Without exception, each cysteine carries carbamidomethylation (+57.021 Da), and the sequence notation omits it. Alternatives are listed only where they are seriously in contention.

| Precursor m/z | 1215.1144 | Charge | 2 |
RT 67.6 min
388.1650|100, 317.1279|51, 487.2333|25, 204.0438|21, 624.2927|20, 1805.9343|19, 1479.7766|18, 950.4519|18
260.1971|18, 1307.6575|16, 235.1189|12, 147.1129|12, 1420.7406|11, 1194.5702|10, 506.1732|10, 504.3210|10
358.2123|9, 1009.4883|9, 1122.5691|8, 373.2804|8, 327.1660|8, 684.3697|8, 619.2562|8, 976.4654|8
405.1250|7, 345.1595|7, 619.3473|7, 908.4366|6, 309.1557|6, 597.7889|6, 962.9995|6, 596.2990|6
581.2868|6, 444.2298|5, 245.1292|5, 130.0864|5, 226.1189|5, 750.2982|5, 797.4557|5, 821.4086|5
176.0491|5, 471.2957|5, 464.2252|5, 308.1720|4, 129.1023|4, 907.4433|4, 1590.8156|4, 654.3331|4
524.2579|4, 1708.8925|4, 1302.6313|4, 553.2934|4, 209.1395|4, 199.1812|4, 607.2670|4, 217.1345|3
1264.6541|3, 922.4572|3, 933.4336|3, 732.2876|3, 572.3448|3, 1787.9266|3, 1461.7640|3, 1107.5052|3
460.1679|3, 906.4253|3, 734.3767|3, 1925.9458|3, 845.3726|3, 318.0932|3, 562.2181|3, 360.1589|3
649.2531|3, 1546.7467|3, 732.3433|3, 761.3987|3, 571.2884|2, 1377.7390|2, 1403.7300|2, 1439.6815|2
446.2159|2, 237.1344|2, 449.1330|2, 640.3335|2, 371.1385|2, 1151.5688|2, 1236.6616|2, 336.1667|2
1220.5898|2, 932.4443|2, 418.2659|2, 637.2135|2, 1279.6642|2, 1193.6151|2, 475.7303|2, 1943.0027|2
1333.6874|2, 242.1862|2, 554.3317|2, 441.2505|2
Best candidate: [+43.0058]-CIAVHPTQPFILTSSDDMLIK
Chance of being right: 0.99
Molecular formula: C107H173N27O33S2; Precursor error: +0.5 ppm; Intensity explained: 80%; Bonds covered: 18 of 20; Source protein: Coatomer subunit beta' (COPB2, P35606); Protein's organism: Homo sapiens; Precursor neutral mass: 2428.214 Da; Order not shown by the fragments: T7-Q8, P9-F10
Assigned peaks:
b(3): 388.1650
b(2): 317.1279
b(4): 487.2333
b(1): 204.0438
b(5): 624.2927
y(16): 1805.9343
y(13): 1479.7766
b(8): 950.4519
y(2): 260.1971
b(11): 1307.6575
HP internal: 235.1189
y(1): 147.1129
b(12): 1420.7406
b(10): 1194.5702
y(4): 504.3210
PFI internal: 358.2123
y(9): 1009.4883
y(10): 1122.5691
y(3): 373.2804
PTQ internal: 327.1660
PTQPFI internal: 684.3697
SSDD internal: 405.1250
y(5): 619.3473
y(8): 908.4366
PTQ-H2O internal: 309.1557
b(10)++: 597.7889
y(17)-H2O++: 962.9995
a(5): 596.2990
PF internal: 245.1292
y(1)-NH3: 130.0864
QP internal: 226.1189
y(7): 821.4086
a(1): 176.0491
PFIL internal: 471.2957
HPTQ internal: 464.2252
AVH internal: 308.1720
y(1)-H2O: 129.1023
b(14)-H2O: 1590.8156
b(11)++: 654.3331
y(15): 1708.8925
VH-CO internal: 209.1395
PF-CO internal: 217.1345
a(8): 922.4572
b(8)-NH3: 933.4336
PFILT internal: 572.3448
y(16)-H2O: 1787.9266
y(13)-H2O: 1461.7640
y(6): 734.3767
SDD internal: 318.0932
DML internal: 360.1589
b(13)++: 761.3987
PTQPF internal: 571.2884
VH internal: 237.1344
SDDM internal: 449.1330
HPT internal: 336.1667
b(8)-H2O: 932.4443
a(11): 1279.6642
y(17): 1943.0027
y(2)-H2O: 242.1862

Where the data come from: The sample material stems from Homo sapiens. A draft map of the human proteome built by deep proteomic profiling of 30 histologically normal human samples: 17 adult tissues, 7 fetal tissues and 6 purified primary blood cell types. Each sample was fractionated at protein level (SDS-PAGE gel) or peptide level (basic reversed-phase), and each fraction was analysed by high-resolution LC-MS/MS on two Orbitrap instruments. Sample conditions: clinical group: histologically normal; time: adult; material: CD4+ T cells; extract: basic reversed-phase peptide fractionation; method: basic reversed-phase fractionation, LTQ Orbitrap Elite; fraction: 13. Proteins were digested with trypsin. The experiment used HCD for fragmentation.